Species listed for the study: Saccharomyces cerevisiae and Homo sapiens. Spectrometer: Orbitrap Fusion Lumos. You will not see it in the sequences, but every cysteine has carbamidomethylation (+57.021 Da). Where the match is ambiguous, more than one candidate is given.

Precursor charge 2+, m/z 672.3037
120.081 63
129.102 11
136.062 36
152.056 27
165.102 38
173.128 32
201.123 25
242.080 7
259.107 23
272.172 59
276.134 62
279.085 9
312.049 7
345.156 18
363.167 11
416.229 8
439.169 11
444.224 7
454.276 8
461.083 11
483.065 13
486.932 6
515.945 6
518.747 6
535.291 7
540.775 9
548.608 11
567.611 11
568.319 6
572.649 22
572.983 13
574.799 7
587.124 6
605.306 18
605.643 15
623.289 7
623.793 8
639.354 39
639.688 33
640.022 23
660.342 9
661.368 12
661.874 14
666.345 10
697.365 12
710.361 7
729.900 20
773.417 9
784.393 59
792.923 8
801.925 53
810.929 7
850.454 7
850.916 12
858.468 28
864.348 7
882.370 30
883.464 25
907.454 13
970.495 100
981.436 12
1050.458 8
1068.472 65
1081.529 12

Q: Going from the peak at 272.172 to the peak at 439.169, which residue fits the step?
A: Difference 166.997, in line with serine (S) with phosphorylation (residue mass 166.998).

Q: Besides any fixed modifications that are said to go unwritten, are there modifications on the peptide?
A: Yes. Modification entry: phosphorylation on S9.

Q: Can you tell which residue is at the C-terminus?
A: R, that is, arginine.

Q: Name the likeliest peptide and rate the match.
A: FQSVSENIS(ph)PR (near certain)

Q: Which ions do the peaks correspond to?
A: immonium F at 120.081 | b2-NH3+ at 259.107 | y2+ at 272.172 | b2+ at 276.134 | b3-H2O+ at 345.156 | b3+ at 363.167 | y3+ at 439.169 | b4-H2O+ at 444.224 | y4-H3PO4+ at 454.276 | y5-H3PO4+ at 568.319 | y6-H3PO4+ at 697.365 | y7-H3PO4+ at 784.393 | y7+ at 882.370 | y8-H3PO4+ at 883.464 | y9-H3PO4+ at 970.495 | y8+ at 981.436 | y9-H2O+ at 1050.458 | y9+ at 1068.472